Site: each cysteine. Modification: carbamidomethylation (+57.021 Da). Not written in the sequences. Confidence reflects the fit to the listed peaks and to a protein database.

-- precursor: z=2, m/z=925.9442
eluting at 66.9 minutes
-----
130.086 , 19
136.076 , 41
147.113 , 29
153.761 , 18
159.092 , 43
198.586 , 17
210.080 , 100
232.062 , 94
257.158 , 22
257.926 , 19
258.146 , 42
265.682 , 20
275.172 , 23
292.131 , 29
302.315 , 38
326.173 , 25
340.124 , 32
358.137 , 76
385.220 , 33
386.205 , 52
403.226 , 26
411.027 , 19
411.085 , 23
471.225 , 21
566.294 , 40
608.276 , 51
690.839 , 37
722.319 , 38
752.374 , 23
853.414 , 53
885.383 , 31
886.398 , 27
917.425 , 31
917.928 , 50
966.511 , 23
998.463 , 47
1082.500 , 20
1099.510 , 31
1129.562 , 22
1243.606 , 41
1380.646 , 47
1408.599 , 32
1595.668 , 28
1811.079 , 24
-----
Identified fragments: y1 (147.113), y2 (275.172), y3 (403.226), y4 (566.294), y5 (752.374), y6 (853.414), y7 (966.511), y8 (1129.562), y9 (1243.606), y10 (1380.646), y10²⁺ (690.839), b4 (358.137), b5 (471.225), b6 (608.276), b7 (722.319), b8 (885.383), b9 (998.463), b10 (1099.510), y1-NH3 (130.086), y2-H2O (257.158), y2-NH3 (258.146), y3-H2O (385.220), y3-NH3 (386.205), b4-H2O (340.124), b10-NH3 (1082.500), prec-NH3²⁺ (917.425), int YQ (292.131), imm(Y) (136.076), imm(W) (159.092), prec-NH3²⁺+i (917.928)
ID: [+27.9949]-ASGNIHNYLTWYQQK, probability 0.80; else AS[+27.9949]GNIHNYLTWYQQK, probability 0.05
Too few site-determining ions to place the modification firmly.
Species: Mus musculus

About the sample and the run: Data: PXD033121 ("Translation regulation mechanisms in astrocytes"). In terms of species, the sample is from Mus musculus. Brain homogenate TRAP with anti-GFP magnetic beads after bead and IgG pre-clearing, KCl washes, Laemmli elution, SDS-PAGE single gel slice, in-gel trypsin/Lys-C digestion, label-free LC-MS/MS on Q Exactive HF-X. The digest was prepared with trypsin. Dissociation method: HCD.